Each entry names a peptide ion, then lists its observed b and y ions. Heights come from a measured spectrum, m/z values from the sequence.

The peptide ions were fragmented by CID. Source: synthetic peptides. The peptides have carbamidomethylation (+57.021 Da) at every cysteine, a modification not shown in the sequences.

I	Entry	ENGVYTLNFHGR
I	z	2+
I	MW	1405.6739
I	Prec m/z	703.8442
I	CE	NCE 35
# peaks
1007.506/999 <y8> | 844.442/689 <y7> | 630.311/519 <y5> | 743.395/400 <y6>
516.268/250 <y4> | 369.199/200 <y3> | 582.301/125 <y10^2> | 232.140/113 <y2>
1175.548/101 <b10> | 504.257/85 <y8^2> | 372.201/63 <y6^2> | 639.323/58 <y11^2>
400.183/57 <b4> | 301.114/54 <b3> | 1163.596/53 <y10> | 1106.574/36 <y9>
553.791/31 <y9^2> | 563.246/27 <b5> | 664.294/25 <b6> | 777.378/23 <b7>
1038.489/21 <b9> | 891.421/20 <b8> | 1232.569/19 <b11> | 422.725/17 <y7^2>
244.093/9 <b2> | 616.788/3 <b11^2> | 588.278/3 <b10^2> | 1277.639/1 <y11>
END

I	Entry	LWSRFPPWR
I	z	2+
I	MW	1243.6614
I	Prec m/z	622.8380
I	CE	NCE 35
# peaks
555.304/999 <y4> | 566.296/663 <y8^2> | 473.256/650 <y7^2> | 1070.557/624 <b8>
702.372/576 <y5> | 543.304/552 <b4> | 690.372/435 <b5> | 884.478/356 <b7>
458.251/320 <y3> | 787.425/296 <b6> | 535.782/270 <b8^2> | 272.156/259 <b4^2>
300.171/224 <b2> | 945.505/100 <y7> | 394.216/73 <b6^2> | 858.473/65 <y6>
361.198/59 <y2> | 175.119/53 <y1> | 278.156/45 <y4^2> | 1131.585/29 <y8>
351.690/23 <y5^2>
END

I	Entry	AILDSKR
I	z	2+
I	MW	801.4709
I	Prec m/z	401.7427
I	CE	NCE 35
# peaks
618.357/999 <y5> | 309.682/745 <y5^2> | 505.273/387 <y4> | 185.128/247 <b2>
366.224/165 <y6^2> | 390.246/163 <y3> | 175.119/97 <y1> | 253.140/56 <y4^2>
298.213/45 <b3> | 303.214/20 <y2> | 413.239/20 <b4> | 628.366/16 <b6>
500.271/14 <b5> | 731.441/5 <y6>
END

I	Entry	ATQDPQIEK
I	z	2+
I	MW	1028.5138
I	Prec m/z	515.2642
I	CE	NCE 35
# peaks
429.222/999 <y7^2> | 729.378/542 <y6> | 614.351/472 <y5> | 857.436/443 <y7>
416.178/281 <b4> | 479.746/227 <y8^2> | 754.373/194 <b7> | 276.155/127 <y2>
883.416/106 <b8> | 173.092/102 <b2> | 389.239/89 <y3> | 641.289/52 <b6>
307.679/32 <y5^2> | 301.151/32 <b3> | 147.113/15 <y1> | 259.153/6 <y4^2>
958.484/1 <y8>
END

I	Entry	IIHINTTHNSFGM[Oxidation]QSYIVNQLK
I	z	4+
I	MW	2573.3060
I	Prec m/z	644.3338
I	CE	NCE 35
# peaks
566.607/999 <b15^3> | 714.451/864 <y6> | 601.367/765 <y5> | 930.939/446 <b16^2>
849.407/433 <b15^2> | 877.514/431 <y7> | 620.961/310 <b16^3> | 502.298/257 <y4>
537.596/229 <b14^3> | 805.891/213 <b14^2> | 810.074/139 <b21^3> | 691.679/138 <b18^3>
658.656/119 <b17^3> | 357.729/117 <y6^2> | 772.379/103 <b20^3> | 494.910/94 <b13^3>
439.261/84 <y7^2> | 741.862/72 <b13^2> | 668.344/68 <b12^2> | 628.309/60 <y16^3>
964.546/58 <y8> | 260.197/48 <y2> | 591.361/39 <b5> | 301.187/28 <y5^2>
729.693/27 <b19^3> | 783.387/24 <y20^3> | 465.761/19 <b8^2> | 594.626/19 <y15^3>
388.255/19 <y3> | 227.175/18 <b2> | 737.700/17 <y19^3> | 445.898/15 <b12^3>
648.834/15 <y11^2> | 477.318/14 <b4> | 722.369/14 <y12^2> | 364.234/13 <b3>
377.868/6 <b10^3> | 992.483/5 <y17^2> | 1044.558/4 <b9> | 239.163/3 <b4^2>
296.184/3 <b5^2> | 1094.036/3 <b19^2> | 397.232/3 <b7^2> | 1092.605/2 <y9>
END

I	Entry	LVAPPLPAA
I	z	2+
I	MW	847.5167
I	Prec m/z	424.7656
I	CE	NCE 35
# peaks
591.386/999 <b6> | 258.145/750 <y3> | 636.372/623 <y7> | 371.229/343 <y4>
759.476/147 <b8> | 565.334/145 <y6> | 213.160/132 <b2> | 735.440/87 <y8>
468.282/54 <y5> | 284.197/48 <b3> | 688.439/35 <b7> | 478.302/10 <b5>
END

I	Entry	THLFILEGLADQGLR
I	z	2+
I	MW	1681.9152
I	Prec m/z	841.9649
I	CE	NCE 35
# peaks
829.453/999 <y8> | 1071.579/913 <y10> | 659.347/795 <y6> | 612.350/711 <b5>
958.495/674 <y9> | 588.310/651 <y5> | 725.434/629 <b6> | 1024.583/609 <b9>
473.283/609 <y4> | 698.367/505 <b13^2> | 1095.620/439 <b10> | 1331.732/428 <y12>
854.477/414 <b7> | 1184.663/411 <y11> | 1444.816/400 <y13> | 1210.647/370 <b11>
911.499/308 <b8> | 772.431/298 <y7> | 499.266/257 <b4> | 352.198/242 <b3>
1338.705/164 <b12> | 456.253/153 <b8^2> | 605.827/124 <b11^2> | 345.224/123 <y3>
1508.811/114 <b14> | 239.114/90 <b2> | 666.370/78 <y12^2> | 791.441/75 <y14^2>
1395.727/57 <b13> | 536.293/52 <y10^2> | 415.230/42 <y8^2> | 288.203/41 <y2>
548.313/33 <b10^2> | 479.751/27 <y9^2> | 592.835/19 <y11^2>
END

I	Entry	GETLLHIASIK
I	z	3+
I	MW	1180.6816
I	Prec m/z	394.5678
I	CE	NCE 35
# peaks
382.719/999 <b7^2> | 498.316/997 <y9^2> | 187.071/213 <b2> | 447.792/147 <y8^2>
531.350/52 <y5> | 334.708/50 <y6^2> | 288.119/46 <b3> | 514.287/40 <b5>
418.237/36 <b8^2> | 418.266/36 <y4> | 518.295/27 <b10^2> | 391.250/26 <y7^2>
266.179/25 <y5^2> | 347.229/22 <y3> | 147.113/22 <y1> | 401.203/8 <b4>
260.197/8 <y2> | 668.409/5 <y6> | 174.118/2 <y3^2> | 781.493/2 <y7>
END

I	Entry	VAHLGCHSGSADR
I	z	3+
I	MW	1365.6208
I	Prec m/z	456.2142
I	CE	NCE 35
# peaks
530.235/999 <y10^2> | 598.765/771 <y11^2> | 473.693/639 <y9^2> | 592.269/477 <y6>
431.703/359 <b8^2> | 388.187/351 <b7^2> | 505.237/351 <y5> | 308.172/341 <b3>
596.762/265 <b12^2> | 421.256/263 <b4> | 445.183/203 <y8^2> | 634.283/191 <y12^2>
365.167/149 <y7^2> | 175.119/125 <y1> | 448.215/93 <y4> | 290.146/58 <y2>
171.113/51 <b2> | 361.183/44 <y3> | 638.308/43 <b6> | 503.730/33 <b10^2>
539.248/28 <b11^2> | 478.277/27 <b5> | 296.638/26 <y6^2> | 729.327/25 <y7>
946.380/22 <y9> | 775.367/21 <b7> | 319.658/7 <b6^2> | 460.214/6 <b9^2>
253.122/6 <y5^2> | 181.095/2 <y3^2> | 211.132/2 <b4^2> | 1006.452/1 <b10>
END

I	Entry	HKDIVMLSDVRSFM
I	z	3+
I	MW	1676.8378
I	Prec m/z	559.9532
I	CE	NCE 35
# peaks
764.901/999 <b13^2> | 841.387/811 <y7> | 419.236/488 <b7^2> | 754.355/393 <y6>
520.266/344 <b9^2> | 540.260/331 <y4> | 639.328/326 <y5> | 381.188/288 <b3>
462.752/273 <b8^2> | 647.850/221 <b11^2> | 954.471/218 <y8> | 724.381/210 <b6>
691.366/206 <b12^2> | 477.739/185 <y8^2> | 593.341/184 <b5> | 362.694/166 <b6^2>
543.260/161 <y9^2> | 837.465/93 <b7> | 421.197/82 <y7^2> | 494.272/82 <b4>
297.127/77 <y2> | 297.174/77 <b5^2> | 569.800/68 <b10^2> | 384.159/49 <y3>
1085.512/44 <y9> | 649.336/38 <y11^2> | 266.161/15 <b2> | 1039.524/14 <b9>
592.794/10 <y10^2> | 377.681/10 <y6^2> | 924.497/9 <b8> | 191.098/9 <b3^2>
320.168/6 <y5^2>
END

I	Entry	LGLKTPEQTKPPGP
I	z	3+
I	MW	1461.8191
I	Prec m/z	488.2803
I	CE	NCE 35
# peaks
675.375/999 <y13^2> | 646.864/353 <y12^2> | 596.340/282 <y6> | 434.250/248 <b8^2>
590.322/204 <y11^2> | 370.221/174 <b7^2> | 674.385/169 <b13^2> | 739.435/140 <b7>
597.348/138 <b11^2> | 362.703/92 <y7^2> | 724.399/88 <y7> | 171.113/87 <b2>
495.293/75 <y5> | 367.198/75 <y4> | 412.292/63 <b4> | 427.224/54 <y8^2>
513.340/46 <b5> | 298.674/43 <y6^2> | 284.197/39 <b3> | 173.092/32 <y2>
548.822/32 <b10^2> | 526.275/27 <y10^2> | 867.493/22 <b8> | 270.145/22 <y3>
610.392/19 <b6> | 305.700/16 <b6^2> | 257.173/8 <b5^2> | 968.541/7 <b9>
950.494/7 <y9> | 248.150/6 <y5^2> | 1051.542/3 <y10> | 853.441/2 <y8>
1096.636/1 <b10>
END

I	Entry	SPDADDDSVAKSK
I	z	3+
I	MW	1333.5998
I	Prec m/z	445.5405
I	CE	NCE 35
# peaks
575.765/999 <y11^2> | 433.277/431 <y4> | 624.291/178 <y12^2> | 518.251/163 <y10^2>
482.733/156 <y9^2> | 425.219/147 <y8^2> | 310.192/144 <y6^2> | 367.706/117 <y7^2>
716.237/85 <b7> | 185.092/80 <b2> | 532.345/77 <y5> | 601.210/69 <b6>
300.119/65 <b3> | 803.269/51 <b8> | 619.377/44 <y6> | 594.754/41 <b12^2>
362.240/40 <y3> | 266.676/38 <y5^2> | 371.156/33 <b4> | 486.183/31 <b5>
234.145/23 <y2> | 217.142/18 <y4^2> | 734.404/16 <y7> | 147.113/14 <y1>
551.238/14 <b11^2> | 849.431/9 <y8> | 902.337/7 <b9> | 964.458/4 <y9>
181.624/3 <y3^2> | 973.375/3 <b10> | 1101.469/1 <b11> | 1035.495/1 <y10>
END

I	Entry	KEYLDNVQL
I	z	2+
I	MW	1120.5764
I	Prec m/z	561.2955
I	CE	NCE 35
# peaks
495.748/999 <b8^2> | 862.430/591 <b7> | 990.489/351 <b8> | 431.719/332 <b7^2>
534.292/194 <b4> | 260.160/185 <y2> | 763.362/178 <b6> | 649.319/127 <b5>
588.299/106 <y5> | 473.272/100 <y4> | 421.208/76 <b3> | 864.446/57 <y7>
359.229/54 <y3> | 701.383/41 <y6> | 382.185/16 <b6^2> | 258.145/15 <b2>
325.163/2 <b5^2> | 993.489/2 <y8>
END

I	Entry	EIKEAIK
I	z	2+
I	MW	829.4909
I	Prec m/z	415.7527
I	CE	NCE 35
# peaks
331.234/999 <y3> | 500.271/840 <b4> | 684.393/398 <b6> | 147.113/297 <y1>
571.309/111 <b5> | 260.197/91 <y2> | 588.372/46 <y5> | 286.158/35 <b5^2>
294.689/34 <y5^2> | 371.229/29 <b3> | 701.456/26 <y6> | 351.231/24 <y6^2>
243.134/20 <b2> | 460.277/11 <y4> | 230.642/11 <y4^2>
END